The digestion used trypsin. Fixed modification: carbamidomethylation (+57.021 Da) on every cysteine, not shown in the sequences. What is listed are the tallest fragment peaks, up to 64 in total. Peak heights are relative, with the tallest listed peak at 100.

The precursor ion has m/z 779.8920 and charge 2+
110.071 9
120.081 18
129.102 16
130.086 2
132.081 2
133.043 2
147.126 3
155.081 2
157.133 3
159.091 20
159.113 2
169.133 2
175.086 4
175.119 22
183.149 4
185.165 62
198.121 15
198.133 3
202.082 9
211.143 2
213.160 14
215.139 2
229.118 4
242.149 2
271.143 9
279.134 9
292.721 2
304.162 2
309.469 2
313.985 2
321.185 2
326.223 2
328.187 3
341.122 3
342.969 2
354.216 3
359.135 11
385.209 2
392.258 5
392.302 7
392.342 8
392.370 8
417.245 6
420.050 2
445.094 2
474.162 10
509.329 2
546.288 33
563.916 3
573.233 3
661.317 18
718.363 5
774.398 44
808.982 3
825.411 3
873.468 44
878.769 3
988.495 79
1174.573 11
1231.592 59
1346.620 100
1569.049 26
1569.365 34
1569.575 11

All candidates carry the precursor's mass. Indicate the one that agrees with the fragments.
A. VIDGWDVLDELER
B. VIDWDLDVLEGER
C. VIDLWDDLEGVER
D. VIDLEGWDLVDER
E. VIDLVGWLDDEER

Option A. b and y ions with a match: 14 for A, 6 for B, 6 for C, 6 for D and 6 for E.

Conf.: 99%
Annotated peaks: 1346.620 [y11], 988.495 [y8], 185.165 [a2], 1231.592 [y10], 873.468 [y7], 774.398 [y6], 546.288 [y4], 175.119 [y1], 159.091 [immonium W], 661.317 [y5], 213.160 [b2], 359.135 [internal-DGW], 1174.573 [y9], 474.162 [internal-DGWD], 417.245 [y3], 229.118 [internal-ID], 328.187 [b3], 385.209 [b4], 304.162 [y2]